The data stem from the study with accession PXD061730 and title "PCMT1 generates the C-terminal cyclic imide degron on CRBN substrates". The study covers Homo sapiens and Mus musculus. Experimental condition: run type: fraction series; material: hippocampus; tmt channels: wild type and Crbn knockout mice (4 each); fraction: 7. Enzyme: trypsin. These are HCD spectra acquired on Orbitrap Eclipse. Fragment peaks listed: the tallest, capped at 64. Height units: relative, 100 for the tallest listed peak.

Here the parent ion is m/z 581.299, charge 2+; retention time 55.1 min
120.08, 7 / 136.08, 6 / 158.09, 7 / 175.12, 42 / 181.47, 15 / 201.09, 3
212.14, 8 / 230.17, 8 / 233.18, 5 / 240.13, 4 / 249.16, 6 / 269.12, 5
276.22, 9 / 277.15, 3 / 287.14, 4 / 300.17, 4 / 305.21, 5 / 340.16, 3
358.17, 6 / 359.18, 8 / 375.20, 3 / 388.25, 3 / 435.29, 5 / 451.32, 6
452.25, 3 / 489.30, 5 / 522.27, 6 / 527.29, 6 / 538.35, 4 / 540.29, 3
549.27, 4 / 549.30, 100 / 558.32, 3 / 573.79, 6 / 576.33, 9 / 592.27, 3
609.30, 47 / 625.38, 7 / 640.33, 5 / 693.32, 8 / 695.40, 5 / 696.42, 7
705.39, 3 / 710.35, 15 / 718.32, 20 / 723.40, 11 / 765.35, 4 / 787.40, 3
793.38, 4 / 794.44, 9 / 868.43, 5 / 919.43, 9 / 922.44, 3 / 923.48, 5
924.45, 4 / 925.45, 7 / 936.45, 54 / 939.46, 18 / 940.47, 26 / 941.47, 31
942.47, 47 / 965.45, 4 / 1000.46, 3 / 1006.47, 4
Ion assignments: 120.08 -> Imm-F; 158.09 -> y1-NH3; 175.12 -> y1; 287.14 -> y2-NH3; 305.21 -> tag ion; 358.17 -> y3-NH3; 375.20 -> y3; 452.25 -> b1; 489.30 -> b2-CH4SO; 522.27 -> y4; 549.30 -> parent-CH4SO++; 576.33 -> b3-CH4SO; 592.27 -> y5-NH3; 609.30 -> y5; 640.33 -> b3; 693.32 -> y6-NH3; 710.35 -> y6; 723.40 -> b4-CH4SO; 787.40 -> b4; 794.44 -> b5-CH4SO; 923.48 -> b6-CH4SO
Sequence: (tmtpro)-M(ox)TSFAER
Estimated confidence: high, 99%
Runners-up: none
Modified residues: a TMTpro tag on the N-terminus and oxidation on M1; Molecular formula: C43[13C]7H81N11[15N]2O16S; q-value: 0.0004; Precursor neutral mass: 1160.583 Da